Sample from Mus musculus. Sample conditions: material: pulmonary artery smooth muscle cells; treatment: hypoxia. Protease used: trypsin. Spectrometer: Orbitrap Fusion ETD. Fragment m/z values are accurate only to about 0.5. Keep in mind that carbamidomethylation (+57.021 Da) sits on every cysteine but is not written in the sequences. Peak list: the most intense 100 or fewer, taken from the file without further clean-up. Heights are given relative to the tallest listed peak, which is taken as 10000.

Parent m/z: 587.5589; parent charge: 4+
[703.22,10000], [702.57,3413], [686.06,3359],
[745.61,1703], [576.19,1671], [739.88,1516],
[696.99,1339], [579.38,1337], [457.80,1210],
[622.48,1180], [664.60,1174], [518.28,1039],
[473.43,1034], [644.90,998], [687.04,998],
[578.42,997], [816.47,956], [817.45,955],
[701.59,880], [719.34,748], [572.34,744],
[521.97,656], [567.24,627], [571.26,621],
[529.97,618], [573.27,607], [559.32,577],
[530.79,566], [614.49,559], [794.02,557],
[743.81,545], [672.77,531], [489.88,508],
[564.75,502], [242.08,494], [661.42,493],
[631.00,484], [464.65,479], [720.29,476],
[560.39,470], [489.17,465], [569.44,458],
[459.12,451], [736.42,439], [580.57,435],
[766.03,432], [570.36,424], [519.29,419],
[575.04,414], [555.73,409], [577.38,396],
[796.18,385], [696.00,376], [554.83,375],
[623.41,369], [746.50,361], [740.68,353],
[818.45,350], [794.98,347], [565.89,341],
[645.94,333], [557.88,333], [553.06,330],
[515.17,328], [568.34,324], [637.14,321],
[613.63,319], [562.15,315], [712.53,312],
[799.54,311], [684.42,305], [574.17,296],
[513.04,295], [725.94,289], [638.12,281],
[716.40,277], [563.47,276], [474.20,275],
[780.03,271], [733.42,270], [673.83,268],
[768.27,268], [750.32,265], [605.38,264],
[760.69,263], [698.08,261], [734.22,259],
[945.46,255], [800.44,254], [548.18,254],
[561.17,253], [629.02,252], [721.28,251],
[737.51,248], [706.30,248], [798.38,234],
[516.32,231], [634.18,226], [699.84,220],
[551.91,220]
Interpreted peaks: {"701.59": "y7", "686.06": "y13 2+", "457.80": "y13 3+", "664.60": "y18 3+", "242.08": "b2", "702.57": "b12 2+", "745.61": "y20 3+ or b13 2+"}
Top hit: LQDTYKLDPDTISRGELPGTK
Certainty: almost certain, 99%
PTMs: none | Intensity explained: 18% | Cleavages seen: 5 of 20 | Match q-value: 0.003 | Organism: Mus musculus | Order taken from the database: L1-Q2, T4-D8, P9-I12, S13-R14, G15-K21